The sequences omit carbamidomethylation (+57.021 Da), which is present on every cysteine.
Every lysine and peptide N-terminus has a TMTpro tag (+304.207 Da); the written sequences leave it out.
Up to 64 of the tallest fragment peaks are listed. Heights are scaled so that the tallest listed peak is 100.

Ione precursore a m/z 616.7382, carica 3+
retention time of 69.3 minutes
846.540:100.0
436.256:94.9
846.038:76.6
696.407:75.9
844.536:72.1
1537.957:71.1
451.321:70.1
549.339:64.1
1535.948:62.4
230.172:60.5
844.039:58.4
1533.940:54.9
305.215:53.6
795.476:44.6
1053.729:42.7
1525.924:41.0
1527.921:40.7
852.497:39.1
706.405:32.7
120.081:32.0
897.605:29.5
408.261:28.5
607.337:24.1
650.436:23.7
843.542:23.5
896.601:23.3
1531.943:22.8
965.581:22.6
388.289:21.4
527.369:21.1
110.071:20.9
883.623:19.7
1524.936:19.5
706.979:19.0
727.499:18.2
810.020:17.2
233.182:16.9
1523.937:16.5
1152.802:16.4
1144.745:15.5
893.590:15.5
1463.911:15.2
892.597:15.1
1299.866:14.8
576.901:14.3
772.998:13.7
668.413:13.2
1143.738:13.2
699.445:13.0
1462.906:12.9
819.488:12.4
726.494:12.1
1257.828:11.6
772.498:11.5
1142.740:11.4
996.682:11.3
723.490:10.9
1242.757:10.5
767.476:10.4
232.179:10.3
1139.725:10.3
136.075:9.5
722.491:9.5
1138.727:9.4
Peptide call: MIFVGIKK (confidence 99%)
Modified residues: only the fixed ones
Molecular formula: C69[13C]21H153N13[15N]6O18S
Precursor error: +2.1 ppm
Matched intensity: 39%
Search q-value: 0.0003
Protein's organism: Homo sapiens
Precursor neutral mass: 1847.193 Da
Order not fixed by the main ion series: none
Fragment annotation:
451.32  y1
883.62  y2
1053.73  y4
527.37  y4 2+
1152.80  y5
576.90  y5 2+
1299.87  y6
650.44  y6 2+
706.98  y7 2+
436.26  b1
549.34  b2
696.41  b3
795.48  b4
852.50  b5
965.58  b6
699.45  b7 2+
408.26  a1
668.41  a3
767.48  a4
120.08  immonium F
305.22  tag ion

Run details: Sampled organism(s): Homo sapiens. Sample details: material: cells. Protein digestion was performed with trypsin. MS2 fragmentation method: HCD.